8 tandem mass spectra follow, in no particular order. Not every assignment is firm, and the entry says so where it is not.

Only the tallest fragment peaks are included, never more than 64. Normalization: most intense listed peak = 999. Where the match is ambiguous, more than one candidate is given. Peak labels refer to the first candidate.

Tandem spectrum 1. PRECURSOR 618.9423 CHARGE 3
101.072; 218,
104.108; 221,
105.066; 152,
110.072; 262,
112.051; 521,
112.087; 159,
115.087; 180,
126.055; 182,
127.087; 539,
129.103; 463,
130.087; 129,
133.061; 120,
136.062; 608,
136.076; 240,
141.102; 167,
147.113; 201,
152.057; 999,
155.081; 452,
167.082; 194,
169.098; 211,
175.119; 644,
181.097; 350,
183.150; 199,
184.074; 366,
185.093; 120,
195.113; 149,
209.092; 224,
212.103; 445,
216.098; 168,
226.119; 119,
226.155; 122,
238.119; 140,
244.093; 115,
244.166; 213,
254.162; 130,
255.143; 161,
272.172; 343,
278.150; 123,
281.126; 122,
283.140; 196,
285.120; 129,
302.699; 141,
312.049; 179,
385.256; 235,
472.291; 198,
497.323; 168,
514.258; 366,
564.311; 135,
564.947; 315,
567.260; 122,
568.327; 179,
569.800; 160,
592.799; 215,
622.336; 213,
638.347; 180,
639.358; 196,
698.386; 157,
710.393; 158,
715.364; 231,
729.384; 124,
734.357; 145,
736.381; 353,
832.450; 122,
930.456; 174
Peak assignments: nothing assigned
Top candidate: no reliable match

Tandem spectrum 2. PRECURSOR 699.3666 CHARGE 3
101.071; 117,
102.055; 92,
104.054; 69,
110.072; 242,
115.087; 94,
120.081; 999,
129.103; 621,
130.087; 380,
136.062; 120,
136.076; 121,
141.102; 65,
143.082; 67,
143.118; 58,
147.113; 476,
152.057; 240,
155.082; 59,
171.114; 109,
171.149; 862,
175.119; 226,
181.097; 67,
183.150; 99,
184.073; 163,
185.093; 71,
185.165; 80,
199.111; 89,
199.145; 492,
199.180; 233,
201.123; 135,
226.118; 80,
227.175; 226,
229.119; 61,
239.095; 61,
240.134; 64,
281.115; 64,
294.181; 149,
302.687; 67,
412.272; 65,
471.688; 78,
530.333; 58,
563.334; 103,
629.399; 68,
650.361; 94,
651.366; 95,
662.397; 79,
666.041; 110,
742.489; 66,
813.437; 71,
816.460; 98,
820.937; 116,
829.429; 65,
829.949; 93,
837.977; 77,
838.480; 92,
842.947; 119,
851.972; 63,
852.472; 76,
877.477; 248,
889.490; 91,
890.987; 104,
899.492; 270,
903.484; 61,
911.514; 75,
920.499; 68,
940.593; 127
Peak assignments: nothing assigned
Top candidate: no confident match

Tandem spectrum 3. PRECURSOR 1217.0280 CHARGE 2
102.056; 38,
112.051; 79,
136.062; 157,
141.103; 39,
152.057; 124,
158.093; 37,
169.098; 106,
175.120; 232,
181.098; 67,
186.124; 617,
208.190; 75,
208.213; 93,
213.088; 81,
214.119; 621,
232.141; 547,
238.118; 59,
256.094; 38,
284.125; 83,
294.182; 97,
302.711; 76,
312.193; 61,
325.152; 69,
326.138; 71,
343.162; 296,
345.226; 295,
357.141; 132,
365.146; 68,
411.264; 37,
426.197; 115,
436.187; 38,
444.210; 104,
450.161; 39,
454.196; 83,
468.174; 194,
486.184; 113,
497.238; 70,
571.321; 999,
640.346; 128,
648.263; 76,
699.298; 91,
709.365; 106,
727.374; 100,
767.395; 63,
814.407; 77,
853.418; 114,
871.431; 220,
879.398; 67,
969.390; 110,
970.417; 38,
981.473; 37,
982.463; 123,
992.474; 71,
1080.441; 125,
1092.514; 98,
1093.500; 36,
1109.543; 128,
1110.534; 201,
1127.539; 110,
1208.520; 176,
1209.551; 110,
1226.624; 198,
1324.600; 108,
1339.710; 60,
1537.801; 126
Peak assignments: 175.12 is y1 | 232.14 is y2 | 853.42 is y7 | 982.46 is y8 | 1080.44 is b8 | 1208.52 is b10 | 158.09 is y1-NH3 | 102.06 is imm(E)
Top candidate: AKM(ox)LY(ph)TFEAGGEGELS(ph)VLEGR
Chance of being right: 40%
Also possible: AKM(ox)LYT(ph)FEAGGEGELS(ph)VLEGR - 10%
Too few site-determining ions to place the modification firmly.

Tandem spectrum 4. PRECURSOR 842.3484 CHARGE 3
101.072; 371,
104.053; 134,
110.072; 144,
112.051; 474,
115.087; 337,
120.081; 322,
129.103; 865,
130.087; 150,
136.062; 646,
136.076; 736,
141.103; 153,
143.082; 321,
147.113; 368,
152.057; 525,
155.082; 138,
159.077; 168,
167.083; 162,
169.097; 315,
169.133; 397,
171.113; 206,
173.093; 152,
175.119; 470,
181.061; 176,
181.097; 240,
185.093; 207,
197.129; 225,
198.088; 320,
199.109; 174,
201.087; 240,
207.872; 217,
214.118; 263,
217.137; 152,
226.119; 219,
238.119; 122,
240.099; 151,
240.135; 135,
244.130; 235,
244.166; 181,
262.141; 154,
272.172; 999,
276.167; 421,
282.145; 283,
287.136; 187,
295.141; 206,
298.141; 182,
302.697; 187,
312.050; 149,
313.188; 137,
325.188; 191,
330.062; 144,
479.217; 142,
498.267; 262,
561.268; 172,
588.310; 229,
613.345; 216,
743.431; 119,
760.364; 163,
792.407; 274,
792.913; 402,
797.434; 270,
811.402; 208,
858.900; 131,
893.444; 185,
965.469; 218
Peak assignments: 147.11 is y1 | 262.14 is y2 | 143.08 is b2 | 214.12 is b3 | 313.19 is b4 | 760.36 is b14^2 | 129.10 is y1-H2O | 130.09 is y1-NH3 | 244.13 is y2-H2O | 115.09 is a2 | 120.08 is imm(F)
Top candidate: AAAVKKS(ph)PVLEDDDFES(ph)DADDK
Chance of being right: 55%
Also possible: none

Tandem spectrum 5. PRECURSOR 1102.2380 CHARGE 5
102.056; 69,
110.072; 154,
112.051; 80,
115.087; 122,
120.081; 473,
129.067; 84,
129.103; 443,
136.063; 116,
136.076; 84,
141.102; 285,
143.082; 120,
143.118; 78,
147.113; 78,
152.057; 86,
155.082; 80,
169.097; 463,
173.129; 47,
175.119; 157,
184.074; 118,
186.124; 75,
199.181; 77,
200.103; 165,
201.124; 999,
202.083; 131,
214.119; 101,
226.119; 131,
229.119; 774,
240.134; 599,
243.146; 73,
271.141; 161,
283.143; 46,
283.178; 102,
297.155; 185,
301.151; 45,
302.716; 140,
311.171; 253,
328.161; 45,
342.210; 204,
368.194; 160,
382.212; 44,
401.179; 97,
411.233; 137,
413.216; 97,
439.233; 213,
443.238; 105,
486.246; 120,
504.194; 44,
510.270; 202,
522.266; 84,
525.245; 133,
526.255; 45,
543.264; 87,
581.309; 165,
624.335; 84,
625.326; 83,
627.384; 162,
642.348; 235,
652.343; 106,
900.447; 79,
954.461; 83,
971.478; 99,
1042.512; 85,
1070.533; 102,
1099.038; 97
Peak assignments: nothing assigned
Top candidate: unidentified

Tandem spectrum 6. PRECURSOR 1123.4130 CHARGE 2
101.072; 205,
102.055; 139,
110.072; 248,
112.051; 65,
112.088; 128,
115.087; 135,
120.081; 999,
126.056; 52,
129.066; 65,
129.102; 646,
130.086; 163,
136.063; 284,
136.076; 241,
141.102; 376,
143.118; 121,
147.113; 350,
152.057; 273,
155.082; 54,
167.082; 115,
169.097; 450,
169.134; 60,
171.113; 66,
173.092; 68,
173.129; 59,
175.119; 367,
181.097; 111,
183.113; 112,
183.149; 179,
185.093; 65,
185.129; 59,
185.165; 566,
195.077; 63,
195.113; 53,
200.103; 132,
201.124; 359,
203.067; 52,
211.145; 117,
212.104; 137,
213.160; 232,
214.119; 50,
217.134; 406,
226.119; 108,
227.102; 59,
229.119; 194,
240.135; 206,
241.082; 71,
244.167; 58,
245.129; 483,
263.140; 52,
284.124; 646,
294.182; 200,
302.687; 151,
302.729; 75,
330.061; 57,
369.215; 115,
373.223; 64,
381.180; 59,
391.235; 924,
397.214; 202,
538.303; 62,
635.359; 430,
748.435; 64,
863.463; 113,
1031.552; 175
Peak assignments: nothing assigned
Top candidate: no peptide assigned

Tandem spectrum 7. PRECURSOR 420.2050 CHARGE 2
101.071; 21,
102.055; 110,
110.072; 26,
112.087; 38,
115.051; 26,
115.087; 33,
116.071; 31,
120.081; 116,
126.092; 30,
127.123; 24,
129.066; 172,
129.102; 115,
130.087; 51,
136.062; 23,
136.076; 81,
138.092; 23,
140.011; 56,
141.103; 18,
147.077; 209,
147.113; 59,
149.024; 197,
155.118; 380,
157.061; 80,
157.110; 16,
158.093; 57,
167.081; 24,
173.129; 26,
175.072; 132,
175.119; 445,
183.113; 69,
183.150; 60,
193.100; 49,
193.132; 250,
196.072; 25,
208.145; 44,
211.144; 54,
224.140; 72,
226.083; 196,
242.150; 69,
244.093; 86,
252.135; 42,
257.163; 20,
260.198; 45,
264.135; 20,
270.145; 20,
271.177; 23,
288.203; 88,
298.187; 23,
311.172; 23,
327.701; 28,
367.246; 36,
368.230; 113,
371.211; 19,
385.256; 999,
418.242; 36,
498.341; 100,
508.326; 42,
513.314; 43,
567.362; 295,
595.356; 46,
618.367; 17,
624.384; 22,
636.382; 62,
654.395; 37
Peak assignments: 175.12 is y1 | 288.20 is y2 | 385.26 is y3 | 498.34 is y4 | 175.07 is b2 | 157.11 is y1-H2O | 158.09 is y1-NH3 | 271.18 is y2-NH3 | 367.25 is y3-H2O | 368.23 is y3-NH3 | 567.36 is y5-H3PO4 | 654.40 is y6-H3PO4 | 327.70 is y6-H3PO4^2 | 157.06 is b2-H2O | 244.09 is b3-H3PO4 | 147.08 is a2 | 183.15 is int IP-CO | 211.14 is int IP | 112.09 is imm(R-NH3)
Top candidate: SSS(ph)IPLR
Chance of being right: 60%
Also possible: SSS(ph)LPIR - 35%
The sequence fits with Ile and with Leu.

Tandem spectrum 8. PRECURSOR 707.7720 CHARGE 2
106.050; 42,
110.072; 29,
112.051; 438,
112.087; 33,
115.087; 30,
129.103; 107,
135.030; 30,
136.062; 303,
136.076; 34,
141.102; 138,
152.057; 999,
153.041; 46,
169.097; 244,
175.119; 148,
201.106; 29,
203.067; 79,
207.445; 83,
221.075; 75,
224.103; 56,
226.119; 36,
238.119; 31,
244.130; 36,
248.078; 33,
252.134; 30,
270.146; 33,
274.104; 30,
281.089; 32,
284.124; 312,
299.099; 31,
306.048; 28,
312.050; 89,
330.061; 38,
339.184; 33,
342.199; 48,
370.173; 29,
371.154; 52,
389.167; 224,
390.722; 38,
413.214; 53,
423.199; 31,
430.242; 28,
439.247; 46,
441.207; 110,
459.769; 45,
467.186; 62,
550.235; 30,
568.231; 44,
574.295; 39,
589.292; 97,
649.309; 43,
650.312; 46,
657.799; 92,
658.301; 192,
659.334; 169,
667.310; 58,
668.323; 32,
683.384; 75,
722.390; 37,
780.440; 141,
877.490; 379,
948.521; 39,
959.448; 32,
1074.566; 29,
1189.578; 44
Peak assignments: 106.05 is y1 | 221.08 is y2 | 389.17 is y4 | 203.07 is y2-H2O | 274.10 is y3-H2O | 371.15 is y4-H2O | 299.10 is b4-H2O | 467.19 is b6-H2O | 568.23 is b7-H2O
Top candidate: GDGSPATTSAT(ph)PADS
Chance of being right: 30%
Also possible: GDGS(ph)PATTSATPADS - 20%
Too few site-determining ions to place the modification firmly.

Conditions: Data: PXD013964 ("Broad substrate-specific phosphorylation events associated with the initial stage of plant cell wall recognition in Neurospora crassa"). Material from Neurospora crassa was analysed. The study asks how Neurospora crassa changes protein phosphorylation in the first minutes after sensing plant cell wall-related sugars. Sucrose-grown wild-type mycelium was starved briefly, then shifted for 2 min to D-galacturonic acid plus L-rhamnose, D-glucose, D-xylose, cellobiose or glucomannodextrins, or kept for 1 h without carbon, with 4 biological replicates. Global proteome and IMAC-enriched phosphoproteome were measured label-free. Digestion protease: trypsin. Analysis was carried out on Q Exactive.